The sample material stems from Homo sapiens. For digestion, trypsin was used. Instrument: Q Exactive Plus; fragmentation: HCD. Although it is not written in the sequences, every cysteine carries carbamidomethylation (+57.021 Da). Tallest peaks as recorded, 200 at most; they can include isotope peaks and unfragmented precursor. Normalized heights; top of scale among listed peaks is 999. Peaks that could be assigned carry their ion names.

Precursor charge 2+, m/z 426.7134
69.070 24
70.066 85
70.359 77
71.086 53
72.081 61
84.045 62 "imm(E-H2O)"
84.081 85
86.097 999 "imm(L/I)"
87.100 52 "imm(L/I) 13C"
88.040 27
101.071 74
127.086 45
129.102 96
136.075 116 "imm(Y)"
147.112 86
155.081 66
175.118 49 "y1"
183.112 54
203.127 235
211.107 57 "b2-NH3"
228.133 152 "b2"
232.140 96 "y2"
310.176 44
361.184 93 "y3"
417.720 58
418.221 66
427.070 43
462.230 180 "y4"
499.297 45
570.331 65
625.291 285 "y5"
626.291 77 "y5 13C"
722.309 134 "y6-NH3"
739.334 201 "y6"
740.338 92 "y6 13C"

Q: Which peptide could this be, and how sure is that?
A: INYTEGR (prob. 99%)

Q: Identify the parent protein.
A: Glucose-6-phosphate isomerase (GPI, P06744), residues 90 to 96.

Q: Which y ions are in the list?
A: y1, y2, y3, y4, y5 and y6.

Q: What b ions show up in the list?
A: b2.